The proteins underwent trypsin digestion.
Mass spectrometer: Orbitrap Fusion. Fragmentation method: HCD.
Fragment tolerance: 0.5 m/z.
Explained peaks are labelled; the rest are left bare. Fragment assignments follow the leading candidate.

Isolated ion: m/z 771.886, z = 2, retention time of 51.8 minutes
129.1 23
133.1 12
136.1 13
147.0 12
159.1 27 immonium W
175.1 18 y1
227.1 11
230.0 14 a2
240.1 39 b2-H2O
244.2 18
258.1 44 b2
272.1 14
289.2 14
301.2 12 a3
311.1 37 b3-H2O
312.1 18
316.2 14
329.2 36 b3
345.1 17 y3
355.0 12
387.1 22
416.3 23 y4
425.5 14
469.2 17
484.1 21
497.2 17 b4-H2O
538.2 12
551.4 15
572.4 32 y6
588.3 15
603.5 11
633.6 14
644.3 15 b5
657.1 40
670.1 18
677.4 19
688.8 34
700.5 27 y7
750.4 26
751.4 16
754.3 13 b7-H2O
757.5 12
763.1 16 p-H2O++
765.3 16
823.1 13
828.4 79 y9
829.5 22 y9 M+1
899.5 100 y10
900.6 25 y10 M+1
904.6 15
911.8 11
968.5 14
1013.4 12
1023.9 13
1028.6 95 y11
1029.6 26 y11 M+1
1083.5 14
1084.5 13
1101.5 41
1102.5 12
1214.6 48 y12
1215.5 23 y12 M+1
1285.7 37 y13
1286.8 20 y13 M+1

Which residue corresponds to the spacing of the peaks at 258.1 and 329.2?
The residue mass of alanine (A) is 71.0, which matches the gap of 71.1.

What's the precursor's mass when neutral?
By the relation M = (m/z − 1.00728) × 2, M is 1541.757 Da.

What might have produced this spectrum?
EQAWEAGAQGVAGIR, 99%

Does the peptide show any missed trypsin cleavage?
Count: 0.